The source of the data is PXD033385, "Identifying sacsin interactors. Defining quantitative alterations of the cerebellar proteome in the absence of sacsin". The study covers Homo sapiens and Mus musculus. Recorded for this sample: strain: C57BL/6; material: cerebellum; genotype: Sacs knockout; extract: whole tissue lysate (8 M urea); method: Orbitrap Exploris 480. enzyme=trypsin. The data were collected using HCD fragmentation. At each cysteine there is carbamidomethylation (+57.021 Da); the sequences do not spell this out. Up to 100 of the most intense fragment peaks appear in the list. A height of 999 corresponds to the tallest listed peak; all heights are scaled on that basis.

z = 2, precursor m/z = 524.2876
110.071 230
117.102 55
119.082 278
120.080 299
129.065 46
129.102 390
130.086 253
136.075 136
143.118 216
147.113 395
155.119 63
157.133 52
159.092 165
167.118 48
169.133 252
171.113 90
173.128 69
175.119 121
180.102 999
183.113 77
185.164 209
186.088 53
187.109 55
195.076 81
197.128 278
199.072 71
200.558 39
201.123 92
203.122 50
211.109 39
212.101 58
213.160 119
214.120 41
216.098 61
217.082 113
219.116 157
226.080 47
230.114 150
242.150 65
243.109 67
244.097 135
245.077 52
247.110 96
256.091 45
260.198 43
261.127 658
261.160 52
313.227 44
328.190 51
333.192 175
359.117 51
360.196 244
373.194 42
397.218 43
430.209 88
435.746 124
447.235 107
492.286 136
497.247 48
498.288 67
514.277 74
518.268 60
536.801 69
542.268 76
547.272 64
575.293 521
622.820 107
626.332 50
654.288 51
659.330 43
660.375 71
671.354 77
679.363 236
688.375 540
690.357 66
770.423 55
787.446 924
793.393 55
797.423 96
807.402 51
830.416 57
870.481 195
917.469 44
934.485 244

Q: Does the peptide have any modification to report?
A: Affirmative: oxidation on M2.

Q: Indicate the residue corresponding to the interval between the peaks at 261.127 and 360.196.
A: Observed difference: 99.069. Matching residue: valine (V). Residue mass: 99.068.

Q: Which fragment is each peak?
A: 147.113: y1 +K | 333.192: y2 +W | 447.235: y3 +N | 518.268: y4 +A | 575.293: y5 +G | 688.375: y6 +L | 787.446: y7 +V | 934.485: y8 +M[+15.9949] | 261.127: b2 +IM[+15.9949] | 360.196: b3 +V | 129.102: y1-H2O | 130.086: y1-NH3 | 430.209: y3-NH3 | 671.354: y6-NH3 | 770.423: y7-NH3 | 870.481: y8-CH4SO | 197.128: b2-CH4SO | 492.286: precursor-CH4SO(2+) | 242.150: int(LGA) | 243.109: int(GAN) | 159.092: immonium W

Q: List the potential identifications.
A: IM[+15.9949]VLGANWK (99%)

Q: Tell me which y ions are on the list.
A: y1, y2, y3, y4, y5, y6, y7 and y8.

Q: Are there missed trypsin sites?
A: The peptide contains none.

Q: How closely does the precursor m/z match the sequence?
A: The expected m/z is 524.2864, making the error +2.3 ppm.

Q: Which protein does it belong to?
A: SEC14-like protein 2 (SEC14L2, O76054, Homo sapiens), residues 217 to 225; the same sequence is also encoded elsewhere (other genes: 1).